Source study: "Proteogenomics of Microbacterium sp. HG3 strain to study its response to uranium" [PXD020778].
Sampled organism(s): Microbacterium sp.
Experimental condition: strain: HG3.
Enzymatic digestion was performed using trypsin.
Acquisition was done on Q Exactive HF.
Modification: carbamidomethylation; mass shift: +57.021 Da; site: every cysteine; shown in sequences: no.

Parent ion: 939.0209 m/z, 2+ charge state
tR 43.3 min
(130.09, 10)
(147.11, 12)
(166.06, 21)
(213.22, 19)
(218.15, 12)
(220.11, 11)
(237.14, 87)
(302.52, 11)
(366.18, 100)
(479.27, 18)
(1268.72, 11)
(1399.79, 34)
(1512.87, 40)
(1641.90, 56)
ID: VHEIMAEEGVRVPVIAK
Conf.: very likely
Alternative assignments: n/a
Elemental formula: C83H141N23O24S
Error: +1.7 ppm
Share of listed intensity explained: 67%
Interpreted peaks: [(147.11, "y1 +K"), (218.15, "y2 +A"), (237.14, "b2 +VH"), (366.18, "b3 +E"), (479.27, "b4 +I"), (130.09, "y1-NH3"), (1641.90, "b15-H2O")]